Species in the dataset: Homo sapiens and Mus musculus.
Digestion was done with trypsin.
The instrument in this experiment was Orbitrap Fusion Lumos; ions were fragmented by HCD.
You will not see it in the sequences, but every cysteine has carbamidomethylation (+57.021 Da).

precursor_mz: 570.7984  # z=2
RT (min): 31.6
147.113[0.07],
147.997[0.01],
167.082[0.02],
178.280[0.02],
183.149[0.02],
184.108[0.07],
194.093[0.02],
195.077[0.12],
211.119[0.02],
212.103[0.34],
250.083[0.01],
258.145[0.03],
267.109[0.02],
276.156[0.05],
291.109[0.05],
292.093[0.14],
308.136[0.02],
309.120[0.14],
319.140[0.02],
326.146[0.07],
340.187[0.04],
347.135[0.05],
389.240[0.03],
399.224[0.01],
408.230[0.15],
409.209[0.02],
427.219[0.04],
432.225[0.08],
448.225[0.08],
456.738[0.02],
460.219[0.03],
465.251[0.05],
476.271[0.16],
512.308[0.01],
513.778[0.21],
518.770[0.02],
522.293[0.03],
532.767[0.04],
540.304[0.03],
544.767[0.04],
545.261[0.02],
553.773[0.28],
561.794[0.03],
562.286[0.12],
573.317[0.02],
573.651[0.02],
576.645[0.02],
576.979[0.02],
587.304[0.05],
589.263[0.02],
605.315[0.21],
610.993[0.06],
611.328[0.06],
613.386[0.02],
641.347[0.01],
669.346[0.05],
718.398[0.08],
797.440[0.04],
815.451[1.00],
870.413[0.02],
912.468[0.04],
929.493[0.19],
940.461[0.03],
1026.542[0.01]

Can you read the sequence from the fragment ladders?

Precursor (2+) at m/z 570.7984: neutral mass 1139.582 Da.

y series | from C-terminus | start H2O + H+ (19.018):
y1 147.113: +128.095 = K
y2 276.156: +129.043 = E
y3 389.240: +113.084 = L/I
y4 476.271: +87.031 = S
y5 605.315: +129.044 = E
y6 718.398: +113.083 = L/I
y7 815.451: +97.053 = P
y8 929.493: +114.042 = N
y9 1026.542: +97.049 = P
Between the last y ion and the whole peptide (MH+): 114.05 = N

Starting from a proton (1.007), the b series reads from the N-terminus:
b2 212.103: +211.096 = possibly N + P (order not shown)
b3 326.146: +114.043 = N

The sequence assigned to this spectrum is NPNPIESLEK, and its computed mass is 1139.582 Da. The mass differences alone cannot distinguish L from I.

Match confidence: 0.99
Fragment annotation: 147.113 y1, 184.108 a2, 194.093 b2-H2O, 195.077 b2-NH3, 212.103 b2, 258.145 y2-H2O, 276.156 y2, 308.136 b3-H2O, 309.120 b3-NH3, 326.146 b3, 340.187 int(PIE), 389.240 y3, 399.224 y7-H2O++, 408.230 y7++, 427.219 int(PIES), 456.738 y8-NH3++, 465.251 y8++, 476.271 y4, 513.778 y9++, 540.304 int(PIESL), 561.794 precursor-H2O++, 562.286 precursor-NH3++, 587.304 y5-H2O, 605.315 y5, 669.346 int(PIESLE), 718.398 y6, 797.440 y7-H2O, 815.451 y7, 912.468 y8-NH3, 929.493 y8, 1026.542 y9